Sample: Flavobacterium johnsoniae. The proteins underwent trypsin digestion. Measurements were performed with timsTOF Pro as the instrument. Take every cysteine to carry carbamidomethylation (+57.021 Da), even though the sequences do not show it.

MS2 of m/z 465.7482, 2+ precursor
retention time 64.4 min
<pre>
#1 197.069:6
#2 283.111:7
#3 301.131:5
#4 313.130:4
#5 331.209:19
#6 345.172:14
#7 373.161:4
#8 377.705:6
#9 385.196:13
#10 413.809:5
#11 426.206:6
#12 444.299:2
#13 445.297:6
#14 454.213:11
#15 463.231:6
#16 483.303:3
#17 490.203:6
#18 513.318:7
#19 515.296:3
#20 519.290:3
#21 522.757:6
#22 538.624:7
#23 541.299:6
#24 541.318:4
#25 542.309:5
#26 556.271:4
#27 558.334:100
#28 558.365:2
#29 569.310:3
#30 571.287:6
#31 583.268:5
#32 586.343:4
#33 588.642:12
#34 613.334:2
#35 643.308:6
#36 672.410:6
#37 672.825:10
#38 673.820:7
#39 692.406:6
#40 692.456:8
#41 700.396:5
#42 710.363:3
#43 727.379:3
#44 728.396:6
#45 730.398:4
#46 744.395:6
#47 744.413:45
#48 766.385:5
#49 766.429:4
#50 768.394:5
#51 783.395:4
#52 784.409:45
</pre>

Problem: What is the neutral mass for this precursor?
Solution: By the relation M = (m/z − 1.00728) × 2, M is 929.482 Da.

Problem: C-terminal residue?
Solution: The residue is arginine (R).

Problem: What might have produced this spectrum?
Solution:
* WWNIGVR | 98%

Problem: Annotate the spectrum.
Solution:
y5 558.334
y6 744.413
y3 331.209
a2 345.172
int WN 301.131
b4-NH3 583.268
b2 373.161
y5-NH3 541.318
y6-NH3 727.379
y4 444.299

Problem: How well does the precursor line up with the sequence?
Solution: The theoretical value, m/z 465.7509, yields a relative error of -5.7 ppm.

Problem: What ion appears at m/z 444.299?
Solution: That's y4 at m/z 444.299, in other words the last 4 residues (IGVR), charge 1+.